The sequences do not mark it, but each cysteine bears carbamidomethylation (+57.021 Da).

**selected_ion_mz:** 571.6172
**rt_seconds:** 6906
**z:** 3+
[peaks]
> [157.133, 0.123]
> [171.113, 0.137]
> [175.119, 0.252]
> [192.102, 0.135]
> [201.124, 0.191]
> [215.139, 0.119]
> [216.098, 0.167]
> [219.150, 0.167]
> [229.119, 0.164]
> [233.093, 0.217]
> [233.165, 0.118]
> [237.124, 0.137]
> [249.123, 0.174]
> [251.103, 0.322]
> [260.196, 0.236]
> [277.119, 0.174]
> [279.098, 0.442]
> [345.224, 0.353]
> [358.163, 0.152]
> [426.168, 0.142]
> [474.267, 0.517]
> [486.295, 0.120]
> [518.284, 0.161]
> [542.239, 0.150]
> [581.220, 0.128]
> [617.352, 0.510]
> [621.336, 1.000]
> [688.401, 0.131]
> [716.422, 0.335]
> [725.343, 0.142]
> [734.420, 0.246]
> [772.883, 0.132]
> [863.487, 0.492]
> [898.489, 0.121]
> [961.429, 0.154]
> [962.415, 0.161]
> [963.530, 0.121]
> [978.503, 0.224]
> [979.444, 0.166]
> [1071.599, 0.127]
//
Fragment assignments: 175.119 is y1, 345.224 is y3, 474.267 is y4, 621.336 is y5, 734.420 is y6, 963.530 is y9, 216.098 is b2
Likeliest peptide: TNSFHYGTAIFEGIR - high
Chemical formula: C78H113N21O23; Theoretical neutral mass: 1711.8318 Da; Source protein: Probable branched-chain-amino-acid aminotransferase (ilvE, O67733); Residues: 28-42; Organism: Aquifex aeolicus; Cleavage: one end was not made by the enzyme

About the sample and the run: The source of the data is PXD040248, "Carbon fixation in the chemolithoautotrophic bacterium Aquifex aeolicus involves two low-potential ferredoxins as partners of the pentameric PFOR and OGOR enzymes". Species sampled: Aquifex aeolicus. Sample conditions: strain: VF5; material: cells; medium: SME mineral medium with thiosulfate under H2/CO2; time: late exponential phase; extract: total protein extract (5% SDS), S-Trap digestion. Protease for the digest: trypsin. Acquisition: HCD on Q Exactive.